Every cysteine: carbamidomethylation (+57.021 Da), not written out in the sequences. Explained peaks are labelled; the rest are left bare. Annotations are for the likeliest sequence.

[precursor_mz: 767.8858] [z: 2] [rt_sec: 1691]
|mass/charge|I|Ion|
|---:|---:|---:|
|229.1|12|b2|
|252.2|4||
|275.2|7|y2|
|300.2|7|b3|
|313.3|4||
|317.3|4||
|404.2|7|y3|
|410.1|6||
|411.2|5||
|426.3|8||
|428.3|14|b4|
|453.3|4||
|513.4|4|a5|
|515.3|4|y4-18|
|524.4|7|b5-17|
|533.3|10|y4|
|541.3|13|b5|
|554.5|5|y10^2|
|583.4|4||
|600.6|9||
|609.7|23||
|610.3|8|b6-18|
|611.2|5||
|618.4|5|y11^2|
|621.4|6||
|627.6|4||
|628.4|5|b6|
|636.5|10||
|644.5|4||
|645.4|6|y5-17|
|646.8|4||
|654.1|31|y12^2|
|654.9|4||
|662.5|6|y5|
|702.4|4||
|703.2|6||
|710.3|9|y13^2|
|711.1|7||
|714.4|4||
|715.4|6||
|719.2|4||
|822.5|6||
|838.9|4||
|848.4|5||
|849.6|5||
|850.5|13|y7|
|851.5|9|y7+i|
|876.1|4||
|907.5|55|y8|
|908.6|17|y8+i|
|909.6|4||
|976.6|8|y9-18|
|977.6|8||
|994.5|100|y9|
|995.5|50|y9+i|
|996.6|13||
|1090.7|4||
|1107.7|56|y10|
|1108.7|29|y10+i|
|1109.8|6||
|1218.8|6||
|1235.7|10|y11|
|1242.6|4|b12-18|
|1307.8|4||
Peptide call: DIAQLSGTSEEEKK
P(correct): 99%
Other possibilities: -
Modified residues: none | Formula: C63H107N17O27 | Precursor error: +3.1 ppm | Intensity explained: 71% | Backbone bonds with an ion: 11 of 13 | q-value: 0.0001 | Neutral mass: 1533.757 Da

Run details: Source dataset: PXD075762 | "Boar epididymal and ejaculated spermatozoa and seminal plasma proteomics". The sample derives from Sus scrofa domesticus. Conditions of this sample: strain: Pietrain; material: epididymal spermatozoa; health: mature fertile; fraction: gel band 14; extract: SDS extraction, SDS-PAGE in-gel tryptic digest. The sample was digested using trypsin. The spectra come from LTQ Orbitrap Velos, and fragmentation was by CID. MS2 resolution: low (0.5 m/z tolerance).